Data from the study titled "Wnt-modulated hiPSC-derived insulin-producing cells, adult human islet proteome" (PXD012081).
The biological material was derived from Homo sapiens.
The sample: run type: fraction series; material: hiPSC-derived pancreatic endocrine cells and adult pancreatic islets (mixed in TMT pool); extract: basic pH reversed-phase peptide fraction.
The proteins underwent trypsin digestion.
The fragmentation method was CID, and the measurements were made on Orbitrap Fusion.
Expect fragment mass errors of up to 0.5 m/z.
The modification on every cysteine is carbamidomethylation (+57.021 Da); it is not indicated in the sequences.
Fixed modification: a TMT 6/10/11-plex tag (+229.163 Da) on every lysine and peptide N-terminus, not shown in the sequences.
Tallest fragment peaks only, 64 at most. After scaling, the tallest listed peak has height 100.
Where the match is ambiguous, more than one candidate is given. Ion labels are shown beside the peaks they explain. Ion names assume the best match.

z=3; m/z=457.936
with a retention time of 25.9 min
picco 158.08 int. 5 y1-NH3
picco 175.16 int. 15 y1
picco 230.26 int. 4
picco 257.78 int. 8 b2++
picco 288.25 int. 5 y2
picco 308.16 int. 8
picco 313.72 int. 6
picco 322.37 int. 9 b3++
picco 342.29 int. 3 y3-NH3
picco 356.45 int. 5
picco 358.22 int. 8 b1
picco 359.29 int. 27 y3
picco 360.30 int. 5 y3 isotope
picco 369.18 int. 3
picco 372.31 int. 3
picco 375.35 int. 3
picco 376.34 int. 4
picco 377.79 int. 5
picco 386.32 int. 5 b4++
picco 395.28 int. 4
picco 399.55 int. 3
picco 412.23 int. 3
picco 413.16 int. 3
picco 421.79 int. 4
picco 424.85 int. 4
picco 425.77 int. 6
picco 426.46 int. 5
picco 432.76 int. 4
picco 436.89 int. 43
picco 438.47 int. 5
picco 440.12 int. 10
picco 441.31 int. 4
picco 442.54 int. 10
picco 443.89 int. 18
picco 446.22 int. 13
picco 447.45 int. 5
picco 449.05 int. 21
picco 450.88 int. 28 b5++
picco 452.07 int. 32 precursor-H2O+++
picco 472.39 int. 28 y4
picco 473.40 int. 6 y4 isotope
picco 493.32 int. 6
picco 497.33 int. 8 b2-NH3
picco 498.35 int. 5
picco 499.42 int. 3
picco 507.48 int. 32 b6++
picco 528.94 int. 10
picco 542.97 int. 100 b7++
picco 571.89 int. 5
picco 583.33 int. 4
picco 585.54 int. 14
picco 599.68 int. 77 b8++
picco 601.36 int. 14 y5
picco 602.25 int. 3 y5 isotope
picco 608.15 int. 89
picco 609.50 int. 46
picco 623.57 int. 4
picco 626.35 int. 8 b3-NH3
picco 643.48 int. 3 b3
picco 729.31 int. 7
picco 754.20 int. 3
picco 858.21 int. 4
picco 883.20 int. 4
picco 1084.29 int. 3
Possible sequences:
  QREQEIALR (99%)
Chemical formula: C55[13C]4H103N18[15N]O18 | Monoisotopic mass: 1370.7833 Da | Cleavages seen: 8 of 8 | From protein: GRB10-interacting GYF protein 2 (GIGYF2, Q6Y7W6) | Protein positions: 797-805 | Organism: Homo sapiens | Precursor neutral mass: 1370.786 Da | Order not shown by the fragments: none